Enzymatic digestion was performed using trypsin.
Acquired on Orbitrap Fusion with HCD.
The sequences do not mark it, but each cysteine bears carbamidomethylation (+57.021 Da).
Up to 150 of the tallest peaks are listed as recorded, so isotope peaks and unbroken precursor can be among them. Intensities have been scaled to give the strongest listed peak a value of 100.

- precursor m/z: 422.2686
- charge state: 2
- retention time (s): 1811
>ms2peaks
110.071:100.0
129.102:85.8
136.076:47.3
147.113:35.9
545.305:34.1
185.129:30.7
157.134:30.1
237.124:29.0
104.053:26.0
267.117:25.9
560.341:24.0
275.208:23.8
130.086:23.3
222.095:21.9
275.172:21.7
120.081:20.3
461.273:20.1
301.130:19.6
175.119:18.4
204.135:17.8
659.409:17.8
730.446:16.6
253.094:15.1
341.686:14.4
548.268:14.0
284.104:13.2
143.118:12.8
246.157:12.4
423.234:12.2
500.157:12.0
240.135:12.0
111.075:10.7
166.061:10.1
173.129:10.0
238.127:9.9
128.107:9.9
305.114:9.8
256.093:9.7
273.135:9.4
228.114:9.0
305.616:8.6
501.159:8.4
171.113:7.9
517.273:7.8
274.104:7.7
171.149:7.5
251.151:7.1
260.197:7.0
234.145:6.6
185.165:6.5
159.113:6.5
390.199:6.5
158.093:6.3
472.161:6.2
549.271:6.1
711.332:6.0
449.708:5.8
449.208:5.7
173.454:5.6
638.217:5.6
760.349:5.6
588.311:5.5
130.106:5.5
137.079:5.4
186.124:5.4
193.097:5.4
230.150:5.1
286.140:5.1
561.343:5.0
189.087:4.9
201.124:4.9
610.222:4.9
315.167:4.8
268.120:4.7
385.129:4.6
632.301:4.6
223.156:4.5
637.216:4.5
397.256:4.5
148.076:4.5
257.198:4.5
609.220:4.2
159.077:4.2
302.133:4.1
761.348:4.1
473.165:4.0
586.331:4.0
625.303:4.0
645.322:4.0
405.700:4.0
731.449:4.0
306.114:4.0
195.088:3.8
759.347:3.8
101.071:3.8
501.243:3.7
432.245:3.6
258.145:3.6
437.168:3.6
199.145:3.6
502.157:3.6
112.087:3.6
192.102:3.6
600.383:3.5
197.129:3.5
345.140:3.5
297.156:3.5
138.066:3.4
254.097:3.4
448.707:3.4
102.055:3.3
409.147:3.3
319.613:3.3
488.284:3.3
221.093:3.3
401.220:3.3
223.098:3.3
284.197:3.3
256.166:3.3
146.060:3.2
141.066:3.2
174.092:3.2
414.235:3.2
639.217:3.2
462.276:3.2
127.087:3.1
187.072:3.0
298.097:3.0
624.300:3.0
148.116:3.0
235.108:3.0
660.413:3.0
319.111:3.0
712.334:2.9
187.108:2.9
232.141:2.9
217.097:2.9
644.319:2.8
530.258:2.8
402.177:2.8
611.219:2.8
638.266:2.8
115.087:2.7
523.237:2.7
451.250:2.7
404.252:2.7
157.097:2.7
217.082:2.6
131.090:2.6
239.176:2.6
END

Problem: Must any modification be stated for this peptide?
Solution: No.

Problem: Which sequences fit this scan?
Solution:
1. IAVVGEKK (prob. 99%)

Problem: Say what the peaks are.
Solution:
- 129.102: y1-H2O
- 147.113: y1
- 185.129: b2
- 157.134: a2
- 560.341: y5
- 275.208: y2
- 130.086: y1-NH3
- 461.273: y4
- 659.409: y6
- 730.446: y7
- 130.106: y1-H2O iso1
- 561.343: y5 iso1
- 257.198: y2-H2O
- 731.449: y7 iso1
- 102.055: imm(E)
- 284.197: b3
- 462.276: y4 iso1
- 148.116: y1 iso1
- 660.413: y6 iso1
- 404.252: y3
- 131.090: y1-NH3 iso1

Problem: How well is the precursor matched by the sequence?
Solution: We calculate m/z 422.2686, so the error is +0.1 ppm.